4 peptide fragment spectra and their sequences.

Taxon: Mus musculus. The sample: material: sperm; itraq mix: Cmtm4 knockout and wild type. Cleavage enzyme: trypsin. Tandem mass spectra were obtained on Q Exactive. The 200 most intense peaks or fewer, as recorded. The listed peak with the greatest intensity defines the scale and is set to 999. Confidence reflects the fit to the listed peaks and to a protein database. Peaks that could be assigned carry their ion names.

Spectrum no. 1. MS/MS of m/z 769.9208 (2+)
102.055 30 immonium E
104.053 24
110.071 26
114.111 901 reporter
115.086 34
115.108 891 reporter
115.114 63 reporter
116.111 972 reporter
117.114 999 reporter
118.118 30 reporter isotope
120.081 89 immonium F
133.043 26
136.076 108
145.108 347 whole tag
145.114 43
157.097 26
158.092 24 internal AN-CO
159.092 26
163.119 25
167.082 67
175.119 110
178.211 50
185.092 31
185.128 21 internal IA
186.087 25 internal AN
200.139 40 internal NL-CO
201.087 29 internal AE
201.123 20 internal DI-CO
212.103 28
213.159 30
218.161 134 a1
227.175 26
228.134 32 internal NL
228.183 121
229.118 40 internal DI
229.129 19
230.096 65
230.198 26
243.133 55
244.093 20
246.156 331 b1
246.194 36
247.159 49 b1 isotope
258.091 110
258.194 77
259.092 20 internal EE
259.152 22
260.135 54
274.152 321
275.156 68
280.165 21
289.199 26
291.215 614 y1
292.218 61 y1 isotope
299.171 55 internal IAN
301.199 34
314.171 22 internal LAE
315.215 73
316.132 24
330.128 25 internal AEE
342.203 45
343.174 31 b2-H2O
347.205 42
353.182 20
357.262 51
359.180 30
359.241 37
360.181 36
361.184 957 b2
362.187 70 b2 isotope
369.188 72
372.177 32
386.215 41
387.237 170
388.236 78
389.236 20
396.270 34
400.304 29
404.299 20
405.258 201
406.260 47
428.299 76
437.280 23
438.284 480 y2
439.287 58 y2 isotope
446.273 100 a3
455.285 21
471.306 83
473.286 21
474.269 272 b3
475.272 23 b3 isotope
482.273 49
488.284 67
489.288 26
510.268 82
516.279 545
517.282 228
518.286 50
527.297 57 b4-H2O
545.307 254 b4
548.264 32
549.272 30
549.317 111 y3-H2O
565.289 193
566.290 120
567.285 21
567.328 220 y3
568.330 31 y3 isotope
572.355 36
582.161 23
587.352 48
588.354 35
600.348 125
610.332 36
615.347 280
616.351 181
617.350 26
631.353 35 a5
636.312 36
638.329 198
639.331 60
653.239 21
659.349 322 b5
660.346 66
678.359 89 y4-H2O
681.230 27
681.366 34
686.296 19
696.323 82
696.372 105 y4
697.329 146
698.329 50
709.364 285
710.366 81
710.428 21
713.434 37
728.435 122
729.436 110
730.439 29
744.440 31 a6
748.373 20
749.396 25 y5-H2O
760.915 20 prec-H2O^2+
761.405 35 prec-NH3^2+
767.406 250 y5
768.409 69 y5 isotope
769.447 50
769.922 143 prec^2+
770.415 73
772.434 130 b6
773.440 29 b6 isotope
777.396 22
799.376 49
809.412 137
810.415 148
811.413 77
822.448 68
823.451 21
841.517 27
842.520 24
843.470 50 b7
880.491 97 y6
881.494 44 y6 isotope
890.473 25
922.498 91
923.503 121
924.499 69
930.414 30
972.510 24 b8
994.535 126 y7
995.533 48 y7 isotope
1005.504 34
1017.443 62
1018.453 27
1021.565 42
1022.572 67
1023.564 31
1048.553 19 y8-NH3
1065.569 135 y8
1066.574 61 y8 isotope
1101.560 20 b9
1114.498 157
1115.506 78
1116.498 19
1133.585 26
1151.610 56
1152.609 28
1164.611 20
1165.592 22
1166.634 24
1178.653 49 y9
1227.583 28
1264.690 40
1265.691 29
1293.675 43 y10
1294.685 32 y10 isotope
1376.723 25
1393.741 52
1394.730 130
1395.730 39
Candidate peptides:
1. [+144.1021]-TDIANLAEEFK[+144.1021], 99%
PTMs: an iTRAQ 4-plex tag on the N-terminus and an iTRAQ 4-plex tag on K11 | Precursor mass error: +2.5 ppm | Source protein: Aconitate hydratase, mitochondrial (Aco2, Q99KI0) | Stretches of unproven order: none

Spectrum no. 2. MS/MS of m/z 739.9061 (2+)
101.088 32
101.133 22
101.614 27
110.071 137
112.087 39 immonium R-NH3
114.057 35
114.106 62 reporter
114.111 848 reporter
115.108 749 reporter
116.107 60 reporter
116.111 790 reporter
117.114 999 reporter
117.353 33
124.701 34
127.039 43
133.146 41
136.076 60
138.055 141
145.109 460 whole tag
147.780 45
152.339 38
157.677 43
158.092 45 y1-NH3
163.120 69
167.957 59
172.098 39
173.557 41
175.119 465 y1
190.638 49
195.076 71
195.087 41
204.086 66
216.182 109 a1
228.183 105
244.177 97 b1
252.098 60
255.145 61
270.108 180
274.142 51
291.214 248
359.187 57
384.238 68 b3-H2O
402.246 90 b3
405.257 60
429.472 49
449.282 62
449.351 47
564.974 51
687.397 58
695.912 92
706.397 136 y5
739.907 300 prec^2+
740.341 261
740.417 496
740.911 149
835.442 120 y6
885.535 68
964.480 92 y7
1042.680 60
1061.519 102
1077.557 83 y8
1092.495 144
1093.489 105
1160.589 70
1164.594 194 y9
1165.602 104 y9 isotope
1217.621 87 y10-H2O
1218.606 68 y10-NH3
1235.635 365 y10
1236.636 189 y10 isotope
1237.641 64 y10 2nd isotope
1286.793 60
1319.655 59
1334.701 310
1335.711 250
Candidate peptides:
1. [+144.1021]-VASLEESK[+144.1021]GDR, 99%
PTMs: an iTRAQ 4-plex tag on the N-terminus and an iTRAQ 4-plex tag on K8 | Precursor mass error: -0.2 ppm | Source protein: Cytoskeleton-associated protein 4 (Ckap4, Q8BMK4) | Stretches of unproven order: S7-D10

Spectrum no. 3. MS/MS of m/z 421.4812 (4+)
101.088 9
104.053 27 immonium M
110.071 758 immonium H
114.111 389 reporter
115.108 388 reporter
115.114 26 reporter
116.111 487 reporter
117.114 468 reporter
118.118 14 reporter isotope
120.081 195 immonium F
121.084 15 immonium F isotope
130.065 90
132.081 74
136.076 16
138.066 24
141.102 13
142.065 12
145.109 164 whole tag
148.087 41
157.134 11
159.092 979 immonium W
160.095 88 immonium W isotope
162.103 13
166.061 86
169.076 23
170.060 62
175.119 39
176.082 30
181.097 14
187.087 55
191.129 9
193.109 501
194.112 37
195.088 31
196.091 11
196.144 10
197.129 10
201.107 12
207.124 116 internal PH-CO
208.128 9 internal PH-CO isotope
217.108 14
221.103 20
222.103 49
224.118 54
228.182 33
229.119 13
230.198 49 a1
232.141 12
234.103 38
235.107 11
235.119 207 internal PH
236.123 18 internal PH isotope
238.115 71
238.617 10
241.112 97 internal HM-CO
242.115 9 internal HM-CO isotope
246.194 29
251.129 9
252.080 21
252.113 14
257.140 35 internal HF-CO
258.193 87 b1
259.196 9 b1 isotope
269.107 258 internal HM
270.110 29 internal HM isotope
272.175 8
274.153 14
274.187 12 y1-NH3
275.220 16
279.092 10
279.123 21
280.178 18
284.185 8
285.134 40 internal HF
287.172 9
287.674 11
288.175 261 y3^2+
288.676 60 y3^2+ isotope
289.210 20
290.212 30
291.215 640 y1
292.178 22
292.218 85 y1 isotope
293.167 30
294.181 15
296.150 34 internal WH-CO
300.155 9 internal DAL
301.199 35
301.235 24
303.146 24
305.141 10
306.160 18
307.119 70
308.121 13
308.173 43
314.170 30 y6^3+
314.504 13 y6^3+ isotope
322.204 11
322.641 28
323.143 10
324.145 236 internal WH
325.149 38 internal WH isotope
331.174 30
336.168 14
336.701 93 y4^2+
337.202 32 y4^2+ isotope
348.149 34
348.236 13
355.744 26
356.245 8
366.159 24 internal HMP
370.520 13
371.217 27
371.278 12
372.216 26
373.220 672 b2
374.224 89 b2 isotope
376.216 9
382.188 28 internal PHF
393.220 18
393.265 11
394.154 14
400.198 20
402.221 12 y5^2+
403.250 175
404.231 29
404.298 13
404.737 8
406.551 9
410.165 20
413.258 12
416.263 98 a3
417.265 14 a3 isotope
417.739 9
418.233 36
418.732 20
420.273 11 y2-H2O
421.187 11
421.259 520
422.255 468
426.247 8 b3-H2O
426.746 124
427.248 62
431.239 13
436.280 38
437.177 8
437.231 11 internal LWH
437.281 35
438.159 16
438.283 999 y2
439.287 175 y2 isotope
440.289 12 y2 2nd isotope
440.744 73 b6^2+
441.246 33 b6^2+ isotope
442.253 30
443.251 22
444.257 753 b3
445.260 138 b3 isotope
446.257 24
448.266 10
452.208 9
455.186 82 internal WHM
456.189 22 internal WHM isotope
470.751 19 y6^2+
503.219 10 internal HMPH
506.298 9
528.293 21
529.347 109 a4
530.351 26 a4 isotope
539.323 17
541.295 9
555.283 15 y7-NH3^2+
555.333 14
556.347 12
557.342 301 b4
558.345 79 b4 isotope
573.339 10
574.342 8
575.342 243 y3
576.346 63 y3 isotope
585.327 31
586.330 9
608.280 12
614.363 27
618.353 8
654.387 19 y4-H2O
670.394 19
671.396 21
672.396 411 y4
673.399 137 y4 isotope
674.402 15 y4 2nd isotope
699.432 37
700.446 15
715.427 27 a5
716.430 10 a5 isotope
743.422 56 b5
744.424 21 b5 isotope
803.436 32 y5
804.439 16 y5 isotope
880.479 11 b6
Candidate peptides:
1. [+144.1021]-LDALWHMPHFK[+144.1021], 99%
PTMs: an iTRAQ 4-plex tag on the N-terminus and an iTRAQ 4-plex tag on K11 | Precursor mass error: -2.9 ppm | Source protein: Cilia- and flagella-associated protein 77 (Cfap77, A0A087WRI3) | Stretches of unproven order: none

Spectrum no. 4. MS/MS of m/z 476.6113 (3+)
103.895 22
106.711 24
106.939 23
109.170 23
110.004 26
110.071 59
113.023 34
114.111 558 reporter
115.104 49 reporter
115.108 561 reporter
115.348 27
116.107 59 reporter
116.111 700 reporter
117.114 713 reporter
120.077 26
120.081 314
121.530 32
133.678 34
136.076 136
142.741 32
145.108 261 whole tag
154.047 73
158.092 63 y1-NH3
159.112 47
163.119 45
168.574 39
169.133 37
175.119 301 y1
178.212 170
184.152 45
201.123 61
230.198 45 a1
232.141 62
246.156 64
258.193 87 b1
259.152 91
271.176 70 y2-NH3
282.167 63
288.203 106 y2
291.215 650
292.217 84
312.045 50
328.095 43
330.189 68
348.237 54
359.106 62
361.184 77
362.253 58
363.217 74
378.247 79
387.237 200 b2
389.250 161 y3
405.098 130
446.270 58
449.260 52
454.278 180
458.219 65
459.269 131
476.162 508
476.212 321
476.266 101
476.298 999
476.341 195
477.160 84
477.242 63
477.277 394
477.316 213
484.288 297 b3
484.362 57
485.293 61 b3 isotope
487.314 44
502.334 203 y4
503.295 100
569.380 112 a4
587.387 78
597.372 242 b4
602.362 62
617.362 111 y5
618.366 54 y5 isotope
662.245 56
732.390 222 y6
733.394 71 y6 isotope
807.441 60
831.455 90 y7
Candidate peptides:
1. [+144.1021]-LEPLVDDLTLR, 99%
PTMs: an iTRAQ 4-plex tag on the N-terminus | Precursor mass error: -2.3 ppm | Source protein: Isoform 2 of Inhibitor of nuclear factor kappa-B kinase-interacting protein (Ikbip, Q9DBZ1-2) | Stretches of unproven order: none